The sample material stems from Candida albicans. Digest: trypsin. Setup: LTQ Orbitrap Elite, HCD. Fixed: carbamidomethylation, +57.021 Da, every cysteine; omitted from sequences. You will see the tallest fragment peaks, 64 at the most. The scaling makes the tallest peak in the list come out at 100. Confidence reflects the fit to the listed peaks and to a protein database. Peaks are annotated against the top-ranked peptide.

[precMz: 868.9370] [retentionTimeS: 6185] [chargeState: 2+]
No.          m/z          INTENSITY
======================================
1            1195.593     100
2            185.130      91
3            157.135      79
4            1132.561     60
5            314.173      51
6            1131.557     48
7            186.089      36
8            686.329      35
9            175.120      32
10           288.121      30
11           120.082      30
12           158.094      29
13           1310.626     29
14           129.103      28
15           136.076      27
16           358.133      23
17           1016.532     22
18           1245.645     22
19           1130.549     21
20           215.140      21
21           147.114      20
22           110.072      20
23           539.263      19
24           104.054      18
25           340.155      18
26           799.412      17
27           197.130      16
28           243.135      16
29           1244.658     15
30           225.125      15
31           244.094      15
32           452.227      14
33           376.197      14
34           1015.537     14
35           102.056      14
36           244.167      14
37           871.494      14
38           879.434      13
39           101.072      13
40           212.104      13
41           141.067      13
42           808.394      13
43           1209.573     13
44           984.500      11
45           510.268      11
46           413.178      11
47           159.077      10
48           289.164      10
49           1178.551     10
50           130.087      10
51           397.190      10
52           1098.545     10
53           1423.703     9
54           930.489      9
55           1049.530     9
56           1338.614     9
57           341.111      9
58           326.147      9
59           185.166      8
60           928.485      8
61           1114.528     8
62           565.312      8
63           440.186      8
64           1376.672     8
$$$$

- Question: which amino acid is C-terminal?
  R (arginine).

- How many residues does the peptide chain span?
  The peptide has 15 residues.

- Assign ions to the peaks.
  175.12 y(1) | 289.16 y(2) | 376.20 y(3) | 539.26 y(4) | 686.33 y(5) | 799.41 y(6) | 984.50 y(8) | 1098.55 y(9) | 1195.59 y(10) | 1310.63 y(11) | 1423.70 y(12) | 185.13 b(2) | 314.17 b(3) | 158.09 y(1)-NH3 | 157.14 a(2) | 186.09 internal-NA | 212.10 internal-PN | 215.14 internal-IE-CO | 225.13 internal-IE-H2O | 243.14 internal-IE | 326.15 internal-PNN | 510.27 internal-PNNAI | 102.06 imm E | 120.08 imm F | 136.08 imm Y

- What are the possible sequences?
  AIEIDPNNAIFYSNR, 0.99

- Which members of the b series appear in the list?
  b2 and b3.

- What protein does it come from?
  Serine/threonine-protein phosphatase (PPT1, A0A1D8PJ89), residues 33 to 47.

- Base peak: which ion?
  Ion y(10) is the peak at m/z 1195.593: the last 10 residues (PNNAIFYSNR), charge 1+.

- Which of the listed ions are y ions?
  y1, y2, y3, y4, y5, y6, y8, y9, y10, y11 and y12.